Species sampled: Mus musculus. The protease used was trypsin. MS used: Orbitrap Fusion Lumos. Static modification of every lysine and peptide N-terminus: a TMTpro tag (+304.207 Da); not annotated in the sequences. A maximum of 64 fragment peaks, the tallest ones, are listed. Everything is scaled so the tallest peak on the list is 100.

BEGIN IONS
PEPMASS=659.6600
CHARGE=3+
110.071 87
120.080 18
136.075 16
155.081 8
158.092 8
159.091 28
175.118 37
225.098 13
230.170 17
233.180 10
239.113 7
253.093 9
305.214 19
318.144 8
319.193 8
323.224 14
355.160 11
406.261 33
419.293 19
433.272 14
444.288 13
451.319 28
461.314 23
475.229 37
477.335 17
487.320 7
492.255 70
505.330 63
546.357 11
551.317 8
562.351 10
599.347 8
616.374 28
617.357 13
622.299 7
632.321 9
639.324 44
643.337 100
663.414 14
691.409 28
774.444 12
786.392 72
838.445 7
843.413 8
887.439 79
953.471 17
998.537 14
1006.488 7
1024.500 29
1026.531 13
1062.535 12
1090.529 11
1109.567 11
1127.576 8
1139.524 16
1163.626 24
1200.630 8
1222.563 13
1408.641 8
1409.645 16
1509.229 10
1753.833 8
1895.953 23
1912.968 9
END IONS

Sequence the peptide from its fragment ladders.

Since the precursor at m/z 659.6600 has charge 3+, its neutral mass is 1975.958 Da.

y series | from C-terminus | start H2O + H+ (19.018):
y1 175.118: +156.100 = R
y ion 492.255: +317.137 = a gap consistent with M + W
y ion 639.324: +147.069 = F
y ion 786.392: +147.068 = F
y ion 887.439: +101.047 = T
y ion 1024.500: +137.061 = H
y ion 1139.524: +115.024 = D
What is left from the last y ion to MH+: 837.44 = a gap that this step does not resolve

The b series goes from the N-terminus, and its starting value is a proton (1.007):
b1 406.261: +405.254 = T with the terminal +304.21
b2 505.330: +99.069 = V
b3 691.409: +186.079 = W
b4 838.445: +147.036 = M(+15.99)
b5 953.471: +115.026 = D
b6 1090.529: +137.058 = H

Result: TVWM(+15.99)DHTFF[317.137 Da]R, incomplete where a mass is shown.

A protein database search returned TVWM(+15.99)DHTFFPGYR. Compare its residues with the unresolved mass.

317.137 Da is PGY, whose residues add up to 317.138.
Calculated mass 1975.958 Da; observed 1975.958 Da.

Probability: 0.99
Annotated peaks: 110.071 (imm(H)), 887.439 (y7), 786.392 (y6), 492.255 (y4), 505.330 (b2), 639.324 (y5), 475.229 (y4-NH3), 175.118 (y1), 406.261 (b1), 1024.500 (y8), 159.091 (imm(W)), 691.409 (b3), 305.214 (cleaved tag), 120.080 (imm(F)), 953.471 (b5), 477.335 (a2), 136.075 (imm(Y)), 1139.524 (y9), 663.414 (a3), 1222.563 (y10-CH4SO), 1026.531 (b6-CH4SO), 225.098 (int(DH-CO)), 774.444 (b4-CH4SO), 1062.535 (a6), 1090.529 (b6), 253.093 (int(DH)), 1127.576 (b7-CH4SO), 158.092 (y1-NH3), 1408.641 (y11-CH4SO), 155.081 (int(PG)), 318.144 (int(PGY)), 487.320 (b2-H2O), 622.299 (y5-NH3), 239.113 (int(HT)), 1006.488 (y8-H2O), 838.445 (b4)